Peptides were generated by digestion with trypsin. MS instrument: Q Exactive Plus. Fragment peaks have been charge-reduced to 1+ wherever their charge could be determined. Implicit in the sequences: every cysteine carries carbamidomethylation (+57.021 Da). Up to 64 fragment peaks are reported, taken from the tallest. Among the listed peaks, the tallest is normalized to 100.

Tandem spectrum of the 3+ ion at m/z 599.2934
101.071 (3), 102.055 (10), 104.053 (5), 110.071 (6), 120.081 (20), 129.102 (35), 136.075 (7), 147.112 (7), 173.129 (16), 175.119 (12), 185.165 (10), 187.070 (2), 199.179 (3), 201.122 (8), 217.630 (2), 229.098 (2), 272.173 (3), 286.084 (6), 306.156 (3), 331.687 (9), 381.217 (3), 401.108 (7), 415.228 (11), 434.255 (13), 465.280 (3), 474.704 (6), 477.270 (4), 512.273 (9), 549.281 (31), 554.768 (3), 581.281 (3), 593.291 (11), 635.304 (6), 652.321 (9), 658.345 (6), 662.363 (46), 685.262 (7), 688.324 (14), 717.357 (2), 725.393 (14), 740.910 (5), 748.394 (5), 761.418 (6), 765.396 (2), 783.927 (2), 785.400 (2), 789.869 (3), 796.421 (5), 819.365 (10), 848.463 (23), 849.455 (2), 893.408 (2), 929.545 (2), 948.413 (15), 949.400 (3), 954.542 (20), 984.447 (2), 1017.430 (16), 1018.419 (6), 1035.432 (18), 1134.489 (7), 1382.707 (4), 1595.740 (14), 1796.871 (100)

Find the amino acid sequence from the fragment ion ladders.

Converting the precursor at m/z 599.2934 (3+) to neutral mass gives 1794.858 Da.

Reading from the C-terminal end, the y series starts at water plus a proton (19.018):
y1 175.119: +156.101 = R
y2 306.156: +131.037 = M
y3 434.255: +128.099 = K
y4 549.281: +115.026 = D
y5 662.363: +113.082 = L/I
y7 848.463: +186.100 = a mass that would fit S + V
y 1595.740: +747.277 = residues not identified by this step
From the final y ion to the full peptide (MH+): 200.13 = a mass that would fit L/I + S, or T + V

From the N-terminus, the b series, with one proton (1.007) as its origin:
b2 201.122: +200.115 = a mass that would fit L/I + S, or T + V
b 688.324: +487.202 = residues not identified by this step
b 819.365: +131.041 = M
b 948.413: +129.048 = E
b 1035.432: +87.019 = S
b 1134.489: +99.057 = V

So far the sequence reads {200.115}{487.202}MESVLDKMR, with masses in place of the unread parts. Each L may be isoleucine.

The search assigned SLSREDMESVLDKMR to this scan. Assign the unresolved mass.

200.115 = SL (calculated 200.116)
487.202 = SRED (calculated 487.203)
Its calculated mass is 1794.860 Da, and the precursor gives 1794.858.

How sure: 0.99
Annotation: y_1 175.119, y_2 306.156, y_3 434.255, y_3++ 217.630, y_4 549.281, y_5 662.363, y_5++ 331.687, y_6++ 381.217, y_7 848.463, y_9++ 554.768, y_13 1595.740, b_2 201.122, b_6 688.324, b_7 819.365, b_8 948.413, b_8++ 474.704, b_9 1035.432, b_10 1134.489, y_13-NH3++ 789.869, b_9-H2O 1017.430, b_9-NH3 1018.419, a_2 173.129, precursor-H2O+++ 593.291, immonium E 102.055, immonium M 104.053